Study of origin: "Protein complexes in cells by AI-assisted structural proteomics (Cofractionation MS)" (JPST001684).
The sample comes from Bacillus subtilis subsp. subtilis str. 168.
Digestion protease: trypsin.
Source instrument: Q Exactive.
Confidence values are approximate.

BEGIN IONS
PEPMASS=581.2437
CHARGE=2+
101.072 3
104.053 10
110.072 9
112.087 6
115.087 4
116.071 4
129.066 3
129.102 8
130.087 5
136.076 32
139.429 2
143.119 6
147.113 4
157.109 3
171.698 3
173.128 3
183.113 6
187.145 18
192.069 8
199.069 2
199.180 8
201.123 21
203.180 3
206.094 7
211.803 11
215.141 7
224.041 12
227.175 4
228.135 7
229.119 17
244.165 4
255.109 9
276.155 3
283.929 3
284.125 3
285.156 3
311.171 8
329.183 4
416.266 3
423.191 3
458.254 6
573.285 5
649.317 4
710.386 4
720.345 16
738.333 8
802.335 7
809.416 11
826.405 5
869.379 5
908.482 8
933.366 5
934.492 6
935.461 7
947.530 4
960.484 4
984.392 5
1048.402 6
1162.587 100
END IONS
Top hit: IDMSEYM[+15.9949]EK
Assignment confidence: moderate, 65%
Runners-up: LDMSEYM[+15.9949]EK - very low, 35%
Mass alone cannot separate the I and L versions.
Fragment annotation, taking the likeliest candidate: imm. M at 104.053, y1-H2O at 129.102, y1-NH3 at 130.087, imm. Y at 136.076, y1 at 147.113, a2 at 201.123, b2 at 229.119, y2 at 276.155, y3 at 423.191, y6-CH4SO at 738.333, y6 at 802.335, y7 at 933.366, y8 at 1048.402